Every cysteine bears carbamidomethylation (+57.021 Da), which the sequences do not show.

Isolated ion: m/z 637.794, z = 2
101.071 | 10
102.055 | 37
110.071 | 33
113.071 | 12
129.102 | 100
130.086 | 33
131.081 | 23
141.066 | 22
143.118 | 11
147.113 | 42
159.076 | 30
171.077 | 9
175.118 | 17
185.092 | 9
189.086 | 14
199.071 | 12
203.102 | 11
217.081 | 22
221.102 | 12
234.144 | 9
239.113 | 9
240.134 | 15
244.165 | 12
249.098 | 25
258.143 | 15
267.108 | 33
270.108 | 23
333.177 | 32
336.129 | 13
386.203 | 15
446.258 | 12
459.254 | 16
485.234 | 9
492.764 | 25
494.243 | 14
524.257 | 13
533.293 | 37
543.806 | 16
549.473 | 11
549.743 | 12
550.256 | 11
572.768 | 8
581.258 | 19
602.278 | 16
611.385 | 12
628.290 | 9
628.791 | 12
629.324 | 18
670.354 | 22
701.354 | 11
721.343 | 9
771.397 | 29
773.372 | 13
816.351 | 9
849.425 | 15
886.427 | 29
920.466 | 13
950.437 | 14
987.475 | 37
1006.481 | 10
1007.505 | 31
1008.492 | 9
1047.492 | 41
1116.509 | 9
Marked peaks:
ion	m/z
y1	147.113
y3	333.177
y4	446.258
y5	533.293
y6	670.354
y7	771.397
y7 2+	386.203
y8	886.427
y9	987.475
y9 2+	494.243
y10	1116.509
y11 2+	602.278
b2	159.076
y1-H2O	129.102
y1-NH3	130.086
y2-H2O	258.143
y9-H2O 2+	485.234
b2-H2O	141.066
b3-H2O	270.108
a2	131.081
p-H2O 2+	628.791
int(SE-CO)	189.086
int(SE-H2O)	199.071
int(SE)	217.081
int(TH-H2O)	221.102
int(TH)	239.113
imm E	102.055
imm H	110.071
ID: ASETDTHSIGEK
Match confidence: good
PTMs: none
Calculated mass: 1273.5786 Da
Bond coverage: 10 of 11
Source protein: BCL2/adenovirus E1B 19 kDa protein-interacting protein 3 (BNIP3, Q12983)
Position in protein: 79-90
Observed mass: 1273.573 Da
Residues whose order the peaks leave open: G10-E11

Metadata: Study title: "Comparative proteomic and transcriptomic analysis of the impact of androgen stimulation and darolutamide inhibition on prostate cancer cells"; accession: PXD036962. Taxon: Homo sapiens. The sample: strain: VCaP; material: prostate cancer cell line. Digestion of the proteins employed trypsin. Mass spectrometer Q Exactive Plus, fragmentation HCD.